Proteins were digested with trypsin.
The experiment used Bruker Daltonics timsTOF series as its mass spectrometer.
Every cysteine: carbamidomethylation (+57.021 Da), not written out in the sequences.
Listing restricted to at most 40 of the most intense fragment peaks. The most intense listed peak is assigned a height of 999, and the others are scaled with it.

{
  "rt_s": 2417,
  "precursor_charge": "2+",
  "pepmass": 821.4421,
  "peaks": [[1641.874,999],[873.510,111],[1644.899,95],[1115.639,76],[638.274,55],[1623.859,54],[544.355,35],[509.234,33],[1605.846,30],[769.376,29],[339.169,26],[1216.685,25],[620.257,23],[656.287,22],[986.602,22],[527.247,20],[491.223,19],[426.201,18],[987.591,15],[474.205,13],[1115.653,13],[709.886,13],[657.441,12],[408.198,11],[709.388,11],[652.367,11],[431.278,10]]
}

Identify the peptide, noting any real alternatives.
[-17.0265]-QLNSTEISELIKQR
ID confidence: 99%
Competing matches: none found

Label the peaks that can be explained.
431.28 (y3); 544.36 (y4); 657.44 (y5); 873.51 (y7); 986.60 (y8); 1115.64 (y9); 1216.69 (y10); 652.37 (y11++); 709.39 (y12++); 339.17 (b3); 426.20 (b4); 527.25 (b5); 656.29 (b6); 769.38 (b7); 509.23 (b5-H2O); 638.27 (b6-H2O); 1641.87 (p); 709.89 (y12++ isotope)

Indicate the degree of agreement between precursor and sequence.
The error is -2.3 ppm, given a calculated m/z of 821.4440.

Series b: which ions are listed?
b3, b4, b5, b6 and b7.